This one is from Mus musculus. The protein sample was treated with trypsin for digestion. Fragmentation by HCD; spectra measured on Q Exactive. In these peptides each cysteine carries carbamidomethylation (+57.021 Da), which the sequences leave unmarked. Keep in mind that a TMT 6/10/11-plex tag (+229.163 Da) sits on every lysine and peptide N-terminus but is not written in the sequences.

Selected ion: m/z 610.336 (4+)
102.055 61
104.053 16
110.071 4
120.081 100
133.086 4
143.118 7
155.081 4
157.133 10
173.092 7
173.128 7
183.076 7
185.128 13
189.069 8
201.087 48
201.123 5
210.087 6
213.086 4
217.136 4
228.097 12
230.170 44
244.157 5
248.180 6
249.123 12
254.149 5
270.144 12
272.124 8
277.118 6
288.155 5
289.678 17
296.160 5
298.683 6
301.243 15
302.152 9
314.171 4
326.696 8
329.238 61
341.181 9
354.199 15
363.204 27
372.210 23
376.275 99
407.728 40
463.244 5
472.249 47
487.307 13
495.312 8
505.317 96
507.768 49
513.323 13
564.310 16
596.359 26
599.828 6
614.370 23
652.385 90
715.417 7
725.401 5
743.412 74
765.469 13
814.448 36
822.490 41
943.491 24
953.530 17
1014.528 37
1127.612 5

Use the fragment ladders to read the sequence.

Precursor m/z 610.336 at 4+ works out to 2437.315 Da neutral mass.

From the C-terminus, the y series, with water plus one proton (19.018) as its origin:
y1 376.275: +357.257 = K(+229.16)
y2 505.317: +129.042 = E
y3 652.385: +147.068 = F
y4 765.469: +113.084 = L/I
y5 822.490: +57.021 = G
y6 953.530: +131.040 = M
MH+ exceeds the last y ion by 1484.79, corresponding to an unread stretch

The b ladder begins at 1.007 (a proton) and is read from the N-terminus:
b1 329.238: +328.231 = V with the terminal +229.16
b3 513.323: +184.085 = tentatively P + S, order unknown
b4 614.370: +101.047 = T
b5 743.412: +129.042 = E
b6 814.448: +71.036 = A
b7 943.491: +129.043 = E
b8 1014.528: +71.037 = A
b9 1127.612: +113.084 = L/I

Across the two ladders, b 1127.612 to the complement of y 953.530: 358.19 = an unread stretch

The steps fix V[184.085 Da]TEAEAL[358.19 Da]MGLFEK, where a mass stands for residues that they leave open. L stands for leucine or isoleucine, which have the same mass.

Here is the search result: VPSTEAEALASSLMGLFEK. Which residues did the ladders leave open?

184.085: PS, 184.085 by calculation
358.19: ASSL, 358.185 by calculation
Whole peptide: calculated 2437.318 Da, measured 2437.315.

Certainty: 0.99
Assignments: [(120.081, "F immonium"), (376.275, "y1"), (505.317, "y2"), (652.385, "y3"), (743.412, "b5"), (102.055, "E immonium"), (329.238, "b1"), (201.087, "internal-EA"), (230.170, "whole tag"), (822.490, "y5"), (1014.528, "b8"), (814.448, "b6"), (596.359, "b4-H2O"), (943.491, "b7"), (614.370, "b4"), (953.530, "y6"), (104.053, "M immonium"), (301.243, "a1"), (185.128, "internal-AL"), (513.323, "b3"), (487.307, "y2-H2O"), (765.469, "y4"), (270.144, "internal-SSL-H2O"), (249.123, "internal-FE-CO"), (157.133, "internal-AL-CO"), (302.152, "internal-LMG"), (495.312, "b3-H2O"), (326.696, "y3++"), (272.124, "internal-AEA"), (189.069, "internal-MG"), (173.092, "internal-EA-CO"), (715.417, "a5"), (173.128, "internal-SL-CO"), (183.076, "internal-EA-H2O"), (277.118, "internal-FE"), (1127.612, "b9"), (201.123, "internal-SL"), (725.401, "b5-H2O"), (288.155, "internal-SSL"), (296.160, "internal-EAL-H2O"), (244.157, "y2-H2O++"), (314.171, "internal-EAL")]